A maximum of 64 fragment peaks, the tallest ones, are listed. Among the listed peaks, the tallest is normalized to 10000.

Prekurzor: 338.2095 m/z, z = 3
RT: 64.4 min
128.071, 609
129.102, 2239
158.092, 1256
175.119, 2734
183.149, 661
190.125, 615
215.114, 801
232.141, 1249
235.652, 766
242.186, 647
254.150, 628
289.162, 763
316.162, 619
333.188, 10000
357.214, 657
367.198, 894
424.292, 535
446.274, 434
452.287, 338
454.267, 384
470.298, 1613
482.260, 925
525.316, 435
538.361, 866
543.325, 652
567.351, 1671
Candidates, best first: {"LKLDPITGR": "almost certain, 98%"}
Precursor mass error: -1.0 ppm
Share of listed intensity explained: 74%
Backbone bonds with an ion: 6 of 8
Source protein: Heterogeneous nuclear ribonucleoprotein D0 (HNRNPD, Q14103)
Location: 128-136
Protein's organism: Homo sapiens
Precursor neutral mass: 1011.607 Da
Fragment annotation:
128.071, 609 = n/a
129.102, 2239 = n/a
158.092, 1256 = y1-17
175.119, 2734 = y1
183.149, 661 = n/a
190.125, 615 = n/a
215.114, 801 = y2-17
232.141, 1249 = y2
235.652, 766 = b4^2+
242.186, 647 = b2
254.150, 628 = n/a
289.162, 763 = n/a
316.162, 619 = y3-17
333.188, 10000 = y3
357.214, 657 = internal KLD
367.198, 894 = n/a
424.292, 535 = n/a
446.274, 434 = y4
452.287, 338 = b4-18
454.267, 384 = internal KLDP
470.298, 1613 = b4
482.260, 925 = n/a
525.316, 435 = y5-18
538.361, 866 = n/a
543.325, 652 = y5
567.351, 1671 = b5

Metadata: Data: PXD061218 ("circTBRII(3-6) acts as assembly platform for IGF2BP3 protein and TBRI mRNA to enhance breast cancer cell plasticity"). The origin of the sample is Homo sapiens. RNA pull-down with biotinylated probes and streptavidin beads from MDA-MB-231 lysate; on-bead trypsin digestion; nano C18 LC-MS/MS (120 min gradient) on Orbitrap Exploris 480, data-dependent top 20 HCD. Proteins were digested with trypsin. Acquired on Orbitrap Exploris 480 with HCD.